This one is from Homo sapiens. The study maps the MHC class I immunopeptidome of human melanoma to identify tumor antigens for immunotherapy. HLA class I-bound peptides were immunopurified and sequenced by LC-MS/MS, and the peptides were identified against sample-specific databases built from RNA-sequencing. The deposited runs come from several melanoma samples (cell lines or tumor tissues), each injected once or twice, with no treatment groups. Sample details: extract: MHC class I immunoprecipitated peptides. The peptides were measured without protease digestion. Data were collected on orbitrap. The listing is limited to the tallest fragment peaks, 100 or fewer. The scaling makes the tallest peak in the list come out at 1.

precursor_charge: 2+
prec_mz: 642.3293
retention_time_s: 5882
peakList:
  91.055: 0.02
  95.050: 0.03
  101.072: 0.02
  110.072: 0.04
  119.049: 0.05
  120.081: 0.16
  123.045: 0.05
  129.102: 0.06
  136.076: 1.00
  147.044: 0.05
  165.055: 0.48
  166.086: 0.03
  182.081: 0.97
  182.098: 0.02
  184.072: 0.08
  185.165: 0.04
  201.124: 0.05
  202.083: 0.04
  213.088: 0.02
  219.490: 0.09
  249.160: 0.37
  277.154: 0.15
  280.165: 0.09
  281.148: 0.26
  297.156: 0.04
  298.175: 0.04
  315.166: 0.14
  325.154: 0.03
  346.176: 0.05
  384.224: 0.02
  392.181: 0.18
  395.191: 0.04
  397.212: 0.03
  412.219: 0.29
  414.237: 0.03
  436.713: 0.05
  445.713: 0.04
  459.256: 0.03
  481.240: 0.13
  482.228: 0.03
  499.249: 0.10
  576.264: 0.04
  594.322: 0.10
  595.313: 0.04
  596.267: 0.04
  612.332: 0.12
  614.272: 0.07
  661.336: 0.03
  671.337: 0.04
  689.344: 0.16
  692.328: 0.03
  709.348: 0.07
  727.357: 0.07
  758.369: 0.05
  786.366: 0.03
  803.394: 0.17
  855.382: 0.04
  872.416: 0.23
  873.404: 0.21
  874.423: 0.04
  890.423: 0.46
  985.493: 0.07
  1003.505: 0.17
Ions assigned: y1 at 182.081; y2 at 281.148; y5 at 595.313; b2 at 277.154; b3 at 392.181; b5 at 576.264; b6 at 689.344; b7 at 803.394; b8 at 890.423; b9 at 1003.505; b6-18 at 671.337; b7-17 at 786.366; b8-18 at 872.416; b8-17 at 873.404; b9-18 at 985.493; a2 at 249.160; internal NS-18 at 184.072; internal SL at 201.124; internal NS at 202.083; internal DP at 213.088; internal PSL-18 at 280.165; internal SLN-18 at 297.156; internal PSL at 298.175; internal SLN at 315.166; internal PSLN at 412.219; internal NSLV at 414.237; internal PSLNS at 499.249; internal PSLNSL at 612.332; imm. Y at 136.076
Sequence: YLDPSLNSLVY
Probability correct: 0.99
Molecular formula: C60H90N12O19
Precursor error: -0.4 ppm
Share of listed intensity explained: 73%
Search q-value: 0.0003
Source protein: RPA-related protein RADX (RADX, Q6NSI4)
Position in protein: 109-119
Neutral mass: 1282.644 Da
Order taken from the database: Y1-L2, P4-S5